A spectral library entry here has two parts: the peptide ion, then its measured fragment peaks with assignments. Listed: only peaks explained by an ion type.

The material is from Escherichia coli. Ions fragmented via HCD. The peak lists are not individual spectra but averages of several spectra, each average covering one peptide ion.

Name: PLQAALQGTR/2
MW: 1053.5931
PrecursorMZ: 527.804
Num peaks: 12
84.045 17 Q-NH3 immonium
86.097 81 L/I immonium
101.071 28 Q immonium
175.119 87 y1
183.149 100 a2
211.144 39 b2
333.188 13 y3
339.202 25 b3
574.331 14 y5
645.370 22 y6
716.404 43 y7
844.463 37 y8
Confidence: very high, 99%